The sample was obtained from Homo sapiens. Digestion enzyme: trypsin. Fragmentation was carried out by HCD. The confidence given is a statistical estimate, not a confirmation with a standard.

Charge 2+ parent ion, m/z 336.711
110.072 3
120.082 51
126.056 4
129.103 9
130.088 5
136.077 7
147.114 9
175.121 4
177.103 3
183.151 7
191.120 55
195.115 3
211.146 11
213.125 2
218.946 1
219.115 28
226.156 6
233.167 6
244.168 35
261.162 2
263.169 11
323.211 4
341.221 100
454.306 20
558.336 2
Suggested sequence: AFIPPK
Posterior probability: 95%
Modified residues: none
Elemental formula: C34H53N7O7
Calculated monoisotopic mass: 671.4006 Da
Bond coverage: 4 of 5
Protein: KRR1 small subunit processome component homolog (KRR1, Q13601)
Residues: 320-325
Protein's organism: Homo sapiens
Precursor neutral mass: 671.407 Da
Residues the ladder does not order: A1-F2
Matched peaks:
147.114  y1
244.168  y2
341.221  y3
454.306  y4
219.115  b2
129.103  y1-H2O
130.088  y1-NH3
226.156  y2-H2O
323.211  y3-H2O
191.120  a2
183.151  internal-IP-CO
195.115  internal-PP
211.146  internal-IP
233.167  internal-FI-CO
261.162  internal-FI
120.082  imm. F